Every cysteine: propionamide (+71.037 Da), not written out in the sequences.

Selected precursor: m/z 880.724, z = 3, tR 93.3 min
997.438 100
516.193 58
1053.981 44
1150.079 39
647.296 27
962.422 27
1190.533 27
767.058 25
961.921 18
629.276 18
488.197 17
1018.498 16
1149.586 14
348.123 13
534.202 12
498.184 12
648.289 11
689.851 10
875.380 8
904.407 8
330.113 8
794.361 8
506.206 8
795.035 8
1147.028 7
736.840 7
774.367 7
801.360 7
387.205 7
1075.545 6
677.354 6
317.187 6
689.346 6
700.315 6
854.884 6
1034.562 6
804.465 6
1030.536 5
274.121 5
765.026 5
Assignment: EMSWIADTYASTIGHYDINAHAC
Confidence: good
Alternative assignments: -
Modifications: only the fixed ones; Elemental formula: C115H166N30O38S2; Theoretical neutral mass: 2639.1421 Da; Intensity explained: 59%; Measured neutral mass: 2639.150 Da; Specificity: one end was not made by the enzyme; Residues whose order the peaks leave open: E1-M2, T8-A10, S11-C23
Fragment ions: int(SW) (274.121), b3-18 (330.113), b3 (348.123), int(SWI) (387.205), a4 (506.206), b4-18 (516.193), b4 (534.202), b5-18 (629.276), b6-18 (700.315), y13(2+) (736.840), y16(2+) (904.407), y17(2+) (961.921), b17-18(2+) (962.422), y18(2+) (997.438), y19(2+) (1053.981), y20(2+) (1147.028), y21(2+) (1190.533)

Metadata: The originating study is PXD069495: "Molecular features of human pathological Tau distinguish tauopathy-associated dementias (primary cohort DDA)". Material from Homo sapiens was analysed. Recorded for this sample: material: cerebral cortex; clinical group: chronic traumatic encephalopathy; extract: sarkosyl-insoluble fraction. The digest was prepared with trypsin. The peptides were measured on timsTOF Pro.